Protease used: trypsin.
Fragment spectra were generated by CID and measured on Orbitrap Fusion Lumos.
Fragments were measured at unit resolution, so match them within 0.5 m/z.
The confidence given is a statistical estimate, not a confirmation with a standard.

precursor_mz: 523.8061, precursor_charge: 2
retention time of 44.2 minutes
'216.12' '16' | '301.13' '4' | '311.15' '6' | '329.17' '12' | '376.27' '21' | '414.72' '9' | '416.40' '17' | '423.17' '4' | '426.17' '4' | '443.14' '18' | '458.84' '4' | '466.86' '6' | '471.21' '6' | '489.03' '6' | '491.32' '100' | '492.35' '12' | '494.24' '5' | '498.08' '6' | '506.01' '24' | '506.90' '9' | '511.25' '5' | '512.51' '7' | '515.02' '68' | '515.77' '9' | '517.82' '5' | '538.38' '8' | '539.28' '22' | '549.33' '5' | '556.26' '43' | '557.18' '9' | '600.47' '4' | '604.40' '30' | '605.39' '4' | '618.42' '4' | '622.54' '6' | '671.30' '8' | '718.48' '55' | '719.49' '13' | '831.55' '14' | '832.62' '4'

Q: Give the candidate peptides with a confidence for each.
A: NTLNIDK(tmt)
Confidence: almost certain, 99%

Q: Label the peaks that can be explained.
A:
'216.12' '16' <b2> | '301.13' '4' <a3> | '311.15' '6' <b3-H2O> | '329.17' '12' <b3> | '376.27' '21' <y1> | '414.72' '9' <?> | '416.40' '17' <y5 2+> | '423.17' '4' <?> | '426.17' '4' <b4-NH3> | '443.14' '18' <b4> | '458.84' '4' <?> | '466.86' '6' <y6 2+> | '471.21' '6' <?> | '489.03' '6' <?> | '491.32' '100' <y2> | '492.35' '12' <y2 13C> | '494.24' '5' <?> | '498.08' '6' <?> | '506.01' '24' <?> | '506.90' '9' <?> | '511.25' '5' <?> | '512.51' '7' <?> | '515.02' '68' <precursor-H2O 2+> | '515.77' '9' <?> | '517.82' '5' <?> | '538.38' '8' <b5-H2O> | '539.28' '22' <b5-NH3> | '549.33' '5' <?> | '556.26' '43' <b5> | '557.18' '9' <b5 13C> | '600.47' '4' <?> | '604.40' '30' <y3> | '605.39' '4' <y3 13C> | '618.42' '4' <?> | '622.54' '6' <?> | '671.30' '8' <b6> | '718.48' '55' <y4> | '719.49' '13' <y4 13C> | '831.55' '14' <y5> | '832.62' '4' <y5 13C>